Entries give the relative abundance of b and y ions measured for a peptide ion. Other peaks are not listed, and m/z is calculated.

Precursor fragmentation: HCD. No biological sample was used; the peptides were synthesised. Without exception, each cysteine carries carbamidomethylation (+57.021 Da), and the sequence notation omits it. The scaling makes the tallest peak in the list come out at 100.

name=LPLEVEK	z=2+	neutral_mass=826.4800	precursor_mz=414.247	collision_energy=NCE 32
No.	m/z	intensity (%)	Ion
1	147.11	19	y1
2	211.14	24	b2
3	276.16	19	y2
4	309.18	1	y5++
5	324.23	1	b3
6	357.71	100	y6++
7	375.22	19	y3
8	453.27	1	b4
9	504.27	23	y4
10	552.34	1	b5
11	617.35	32	y5
12	681.38	1	b6
13	714.40	27	y6
$$$$

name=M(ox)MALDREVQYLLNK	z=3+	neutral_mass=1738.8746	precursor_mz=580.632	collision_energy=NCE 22
No.	m/z	intensity (%)	Ion
1	147.11	1	y1
2	261.16	3	y2
3	279.08	22	b2
4	325.70	2	y5++
5	350.12	12	b3
6	374.24	3	y3
7	389.73	4	y6++
8	432.19	4	b7++
9	463.20	2	b4
10	481.73	10	b8++
11	487.32	4	y4
12	545.75	8	b9++
13	581.83	4	y9++
14	627.29	5	b10++
15	639.35	15	y10++
16	650.39	11	y5
17	683.83	2	b11++
18	695.89	50	y11++
19	731.41	100	y12++
20	778.45	9	y6
21	796.93	18	y13++
22	962.44	1	b8
$$$$

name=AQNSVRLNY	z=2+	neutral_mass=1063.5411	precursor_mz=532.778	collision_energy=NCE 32
No.	m/z	intensity (%)	Ion
1	182.08	9	y1
2	200.10	40	b2
3	296.12	3	y2
4	314.15	4	b3
5	328.68	1	b6++
6	376.21	1	y6++
7	385.22	2	b7++
8	401.18	2	b4
9	409.21	1	y3
10	433.23	1	y7++
11	442.24	1	b8++
12	497.26	1	y8++
13	500.25	1	b5
14	565.31	12	y4
15	656.35	6	b6
16	664.38	14	y5
17	751.41	27	y6
18	769.43	3	b7
19	865.45	100	y7
20	883.47	5	b8
21	993.51	1	y8
$$$$

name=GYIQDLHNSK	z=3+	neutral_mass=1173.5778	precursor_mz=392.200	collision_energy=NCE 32
No.	m/z	intensity (%)	Ion
1	147.11	26	y1
2	221.09	36	b2
3	234.14	27	y2
4	243.13	22	y4++
5	299.67	20	y5++
6	348.19	74	y3
7	357.18	30	y6++
8	421.21	13	y7++
9	477.75	17	y8++
10	485.25	72	y4
11	598.33	44	y5
12	713.36	100	y6
13	841.42	34	y7
$$$$

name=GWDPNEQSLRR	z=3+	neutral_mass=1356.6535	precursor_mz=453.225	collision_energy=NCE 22
No.	m/z	intensity (%)	Ion
1	175.12	1	y1
2	244.11	25	b2
3	266.17	1	y4++
4	330.20	1	y5++
5	359.14	7	b3
6	394.72	1	y6++
7	451.74	1	y7++
8	500.27	93	y8++
9	557.78	100	y9++
10	592.28	1	b10++
11	650.82	1	y10++
12	659.39	1	y5
$$$$